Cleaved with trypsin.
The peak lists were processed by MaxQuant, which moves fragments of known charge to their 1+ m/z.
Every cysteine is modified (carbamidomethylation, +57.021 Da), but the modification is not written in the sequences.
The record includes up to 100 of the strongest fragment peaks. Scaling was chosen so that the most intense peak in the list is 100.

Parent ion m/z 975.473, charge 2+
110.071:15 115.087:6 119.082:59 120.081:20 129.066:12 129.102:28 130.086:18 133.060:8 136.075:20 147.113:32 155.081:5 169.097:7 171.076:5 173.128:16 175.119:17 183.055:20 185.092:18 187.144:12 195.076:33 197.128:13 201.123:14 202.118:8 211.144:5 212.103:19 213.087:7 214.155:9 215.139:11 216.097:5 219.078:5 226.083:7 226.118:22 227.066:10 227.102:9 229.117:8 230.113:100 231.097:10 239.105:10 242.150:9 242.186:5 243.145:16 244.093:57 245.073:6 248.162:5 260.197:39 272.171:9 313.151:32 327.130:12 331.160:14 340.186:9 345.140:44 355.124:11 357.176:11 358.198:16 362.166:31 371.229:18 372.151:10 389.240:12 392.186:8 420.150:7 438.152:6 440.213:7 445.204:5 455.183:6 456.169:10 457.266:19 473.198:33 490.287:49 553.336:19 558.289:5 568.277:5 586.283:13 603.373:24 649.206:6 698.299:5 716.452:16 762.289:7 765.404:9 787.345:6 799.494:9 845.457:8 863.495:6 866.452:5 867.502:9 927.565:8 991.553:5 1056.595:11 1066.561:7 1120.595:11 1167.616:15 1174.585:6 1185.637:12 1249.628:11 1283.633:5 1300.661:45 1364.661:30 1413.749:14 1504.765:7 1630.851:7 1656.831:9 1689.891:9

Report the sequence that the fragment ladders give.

With m/z 975.473 and charge 2+, the precursor has a neutral mass of 1948.931 Da.

y series, C-terminal residue first, counted from water plus a proton (19.018):
y1 147.113: +128.095 = K
y2 260.197: +113.084 = L/I
y3 389.240: +129.043 = E
y4 490.287: +101.047 = T
y5 603.373: +113.086 = L/I
y6 716.452: +113.079 = L/I
y7 863.495: +147.043 = M(+15.99)
y8 991.553: +128.058 = Q
y9 1120.595: +129.042 = E
y10 1249.628: +129.033 = E
y11 1364.661: +115.033 = D
Remaining mass between the last y ion and MH+: 585.28 = residues left unassigned

With a proton (1.007) as the starting point, the b ladder from the N-terminus reads:
b2 230.113: +229.106 = perhaps Q + T (order unknown)
b3 345.140: +115.027 = D
b4 473.198: +128.058 = Q
b5 586.283: +113.085 = L/I

These singly charged ions give only part of the sequence: [229.106 Da]DQLDEEQM[Oxidation]LLTELK. Each L may be isoleucine.

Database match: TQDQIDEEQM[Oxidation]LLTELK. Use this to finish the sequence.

229.106 Da is TQ, whose residues add up to 229.106.
Total: 1948.930 Da calculated, 1948.931 Da from the precursor.

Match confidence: 99%
Labelled peaks: 147.11 -> y1 +K, 260.20 -> y2 +L, 389.24 -> y3 +E, 490.29 -> y4 +T, 603.37 -> y5 +L, 716.45 -> y6 +L, 863.50 -> y7 +M[Oxidation], 991.55 -> y8 +Q, 1120.60 -> y9 +E, 1249.63 -> y10 +E, 1364.66 -> y11 +D, 230.11 -> b2 +TQ, 345.14 -> b3 +D, 473.20 -> b4 +Q, 586.28 -> b5 +I, 129.10 -> y1-H2O, 130.09 -> y1-NH3, 242.19 -> y2-H2O, 371.23 -> y3-H2O, 799.49 -> y7-CH4SO, 1056.60 -> y9-CH4SO, 1185.64 -> y10-CH4SO, 1300.66 -> y11-CH4SO, 1413.75 -> y12-CH4SO, 1656.83 -> y14-CH4SO, 212.10 -> b2-H2O, 213.09 -> b2-NH3, 327.13 -> b3-H2O, 455.18 -> b4-H2O, 456.17 -> b4-NH3, 568.28 -> b5-H2O, 202.12 -> a2, 445.20 -> a4, 558.29 -> a5, 357.18 -> int DQI, 372.15 -> int QDQ, 457.27 -> int LLTE